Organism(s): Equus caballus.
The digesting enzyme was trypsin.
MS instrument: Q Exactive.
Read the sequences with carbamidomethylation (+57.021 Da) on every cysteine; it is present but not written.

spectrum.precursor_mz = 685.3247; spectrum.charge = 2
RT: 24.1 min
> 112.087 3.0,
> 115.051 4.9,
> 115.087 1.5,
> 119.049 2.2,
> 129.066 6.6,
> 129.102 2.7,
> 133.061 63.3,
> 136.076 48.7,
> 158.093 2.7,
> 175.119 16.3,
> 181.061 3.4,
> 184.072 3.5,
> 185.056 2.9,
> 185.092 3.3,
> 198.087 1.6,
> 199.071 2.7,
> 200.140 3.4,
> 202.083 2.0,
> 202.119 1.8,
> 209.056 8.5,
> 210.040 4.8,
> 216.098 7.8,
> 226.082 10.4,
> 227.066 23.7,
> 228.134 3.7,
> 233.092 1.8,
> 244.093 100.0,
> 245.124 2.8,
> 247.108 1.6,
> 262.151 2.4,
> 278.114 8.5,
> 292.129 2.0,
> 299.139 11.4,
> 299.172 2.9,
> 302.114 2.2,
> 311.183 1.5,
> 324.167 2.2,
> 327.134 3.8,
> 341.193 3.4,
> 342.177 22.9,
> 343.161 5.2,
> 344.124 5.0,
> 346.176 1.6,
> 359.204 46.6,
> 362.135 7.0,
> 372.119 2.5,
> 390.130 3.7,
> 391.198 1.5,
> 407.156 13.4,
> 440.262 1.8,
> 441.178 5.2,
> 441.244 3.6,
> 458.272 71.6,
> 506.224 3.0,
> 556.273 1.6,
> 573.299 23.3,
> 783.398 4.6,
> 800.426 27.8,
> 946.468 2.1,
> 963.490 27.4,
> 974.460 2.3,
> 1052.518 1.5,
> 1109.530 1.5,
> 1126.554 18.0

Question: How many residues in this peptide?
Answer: 11 residues in total.

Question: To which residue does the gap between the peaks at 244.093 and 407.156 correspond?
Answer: A difference of 163.063 is observed; it matches tyrosine (Y), residue mass 163.063.

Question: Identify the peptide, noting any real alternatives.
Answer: DQYYNIDVPSR, firm

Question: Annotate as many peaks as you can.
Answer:
- b2, 244.09
- y4, 458.27
- Imm-Y, 136.08
- y3, 359.20
- y7, 800.43
- y8, 963.49
- b2-NH3, 227.07
- y5, 573.30
- y3-NH3, 342.18
- y9, 1126.55
- y1, 175.12
- b3, 407.16
- int. YY-CO, 299.14
- b2-H2O, 226.08
- int. YN, 278.11
- a2, 216.10
- int. YYN, 441.18
- int. NID, 343.16
- y7-NH3, 783.40
- int. YY, 327.13
- int. NI, 228.13
- b3-NH3, 390.13
- y4-NH3, 441.24
- y3-H2O, 341.19
- int. NI-CO, 200.14
- int. PS, 185.09
- Imm-R-NH3, 112.09
- int. YNID, 506.22
- y2-NH3, 245.12
- y1-NH3, 158.09
- y2, 262.15
- y8-NH3, 946.47
- int. QY, 292.13
- y4-H2O, 440.26
- y5-NH3, 556.27
- y9-NH3, 1109.53
- int. YNI, 391.20